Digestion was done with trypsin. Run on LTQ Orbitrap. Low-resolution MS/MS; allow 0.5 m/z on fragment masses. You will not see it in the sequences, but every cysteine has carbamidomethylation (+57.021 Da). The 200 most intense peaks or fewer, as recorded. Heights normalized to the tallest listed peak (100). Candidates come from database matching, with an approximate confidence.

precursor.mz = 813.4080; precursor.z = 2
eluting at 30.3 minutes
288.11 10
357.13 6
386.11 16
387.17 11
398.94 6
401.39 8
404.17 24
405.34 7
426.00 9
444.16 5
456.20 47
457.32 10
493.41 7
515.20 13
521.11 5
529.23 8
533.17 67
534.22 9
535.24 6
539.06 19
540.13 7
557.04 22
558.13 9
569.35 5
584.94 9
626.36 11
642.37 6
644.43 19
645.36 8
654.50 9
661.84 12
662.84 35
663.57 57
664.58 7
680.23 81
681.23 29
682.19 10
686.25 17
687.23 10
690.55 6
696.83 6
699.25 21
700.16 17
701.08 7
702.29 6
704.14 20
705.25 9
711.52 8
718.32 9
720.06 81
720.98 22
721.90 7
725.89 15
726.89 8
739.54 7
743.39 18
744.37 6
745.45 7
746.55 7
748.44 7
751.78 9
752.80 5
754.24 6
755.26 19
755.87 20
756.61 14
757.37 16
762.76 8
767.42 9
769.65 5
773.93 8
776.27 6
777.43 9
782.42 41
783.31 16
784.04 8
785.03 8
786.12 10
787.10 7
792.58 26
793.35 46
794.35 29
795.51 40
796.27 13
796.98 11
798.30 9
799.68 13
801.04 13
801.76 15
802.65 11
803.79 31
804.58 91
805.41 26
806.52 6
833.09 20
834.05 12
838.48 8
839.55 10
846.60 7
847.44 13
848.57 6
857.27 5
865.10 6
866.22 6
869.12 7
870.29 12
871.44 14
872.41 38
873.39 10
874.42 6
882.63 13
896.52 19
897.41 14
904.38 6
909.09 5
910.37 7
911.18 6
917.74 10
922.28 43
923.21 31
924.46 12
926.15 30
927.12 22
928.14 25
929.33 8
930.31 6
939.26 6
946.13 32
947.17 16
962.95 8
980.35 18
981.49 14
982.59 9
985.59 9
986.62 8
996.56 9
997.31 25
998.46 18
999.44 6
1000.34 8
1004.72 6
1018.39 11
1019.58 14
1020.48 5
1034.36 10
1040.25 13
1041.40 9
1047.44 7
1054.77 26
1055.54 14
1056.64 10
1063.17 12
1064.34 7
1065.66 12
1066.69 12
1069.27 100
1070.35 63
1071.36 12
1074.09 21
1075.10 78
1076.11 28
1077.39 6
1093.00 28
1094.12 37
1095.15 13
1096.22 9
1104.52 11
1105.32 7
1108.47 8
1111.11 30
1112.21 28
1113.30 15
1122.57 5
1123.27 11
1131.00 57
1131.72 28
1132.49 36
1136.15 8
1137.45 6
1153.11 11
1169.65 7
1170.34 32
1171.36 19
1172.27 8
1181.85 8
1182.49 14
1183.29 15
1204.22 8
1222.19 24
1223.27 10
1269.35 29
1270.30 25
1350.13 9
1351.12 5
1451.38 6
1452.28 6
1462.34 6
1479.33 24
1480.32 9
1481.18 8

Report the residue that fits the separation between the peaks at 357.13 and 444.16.
The peaks are 87.03 apart, matching serine (S) with residue mass 87.03.

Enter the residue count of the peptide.
14 amino acid residues.

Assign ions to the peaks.
| m/z | ion |
|---|---|
| 404.17 | y(3) +QEK |
| 533.17 | y(4) +E |
| 680.23 | y(5) +F |
| 793.35 | y(6) +L |
| 922.28 | y(7) +E |
| 1069.27 | y(8) +F |
| 1182.49 | y(9) +L |
| 1269.35 | y(10) +S |
| 357.13 | b(4) |
| 444.16 | b(5) +S |
| 557.04 | b(6) +L |
| 704.14 | b(7) +F |
| 946.13 | b(9) +EL |
| 776.27 | y(6)-NH3 |
| 904.38 | y(7)-H2O |
| 426.00 | b(5)-H2O |
| 539.06 | b(6)-H2O |
| 686.25 | b(7)-H2O |
| 529.23 | a(6) |
| 804.58 | parent-H2O++ |
| 405.34 | y(3) M+1 |
| 534.22 | y(4) M+1 |
| 540.13 | b(6)-H2O M+1 |
| 558.13 | b(6) M+1 |
| 681.23 | y(5) M+1 |
| 687.23 | b(7)-H2O M+1 |
| 705.25 | b(7) M+1 |
| 794.35 | y(6) M+1 |
| 923.21 | y(7) M+1 |
| 947.17 | b(9) M+1 |
| 1070.35 | y(8) M+1 |
| 1270.30 | y(10) M+1 |

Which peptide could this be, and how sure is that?
LDGASLFELFEQEK
Match probability: 99%

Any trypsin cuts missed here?
No.

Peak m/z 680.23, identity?
Assignment for m/z 680.23: y(5), i.e. the last 5 residues (FEQEK), charge 1+.